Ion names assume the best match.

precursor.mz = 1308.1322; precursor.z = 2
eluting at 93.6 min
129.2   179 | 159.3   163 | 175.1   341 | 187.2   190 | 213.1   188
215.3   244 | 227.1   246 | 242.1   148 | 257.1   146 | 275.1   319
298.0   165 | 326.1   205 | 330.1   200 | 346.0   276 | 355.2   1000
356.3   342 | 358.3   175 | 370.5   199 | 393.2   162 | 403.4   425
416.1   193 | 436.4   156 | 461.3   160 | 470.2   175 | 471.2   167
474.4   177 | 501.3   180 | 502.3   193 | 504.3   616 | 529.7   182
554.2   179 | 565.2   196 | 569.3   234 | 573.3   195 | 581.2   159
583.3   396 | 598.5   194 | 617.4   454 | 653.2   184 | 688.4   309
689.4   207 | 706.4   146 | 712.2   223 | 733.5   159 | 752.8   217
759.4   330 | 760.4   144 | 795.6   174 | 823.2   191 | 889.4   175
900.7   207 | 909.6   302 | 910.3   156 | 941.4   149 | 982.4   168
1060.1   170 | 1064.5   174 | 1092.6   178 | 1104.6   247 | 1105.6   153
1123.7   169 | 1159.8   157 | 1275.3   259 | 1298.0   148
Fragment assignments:
mz,ion
275.1,y2
403.4,y4
504.3,y5
617.4,y6
688.4,y7
759.4,y8
1104.6,y11
215.3,b2
257.1,y2-H2O
187.2,a2
760.4,y8 iso1
1105.6,y11 iso1
Proposed peptide: LTEDPEQLDVEELSEEAAITGAQK
How sure: 0.90
PTMs: none; Elemental formula: C110H179N27O46; Precursor mass error: +0.0 ppm; Matched intensity: 24%; Bonds covered: 8 of 23; Protein match: OB-fold nucleic acid binding domain protein (MSMEG_2768, A0QW11); Observed mass: 2614.250 Da; Residues the ladder does not order: L1-T2, E3-L13, S14-E16, G21-A22, Q23-K24

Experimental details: Sample source (organism): Mycolicibacterium smegmatis. Proteins were digested with trypsin. Acquisition instrument: Orbitrap Fusion. Expect fragment mass errors of up to 0.5 m/z.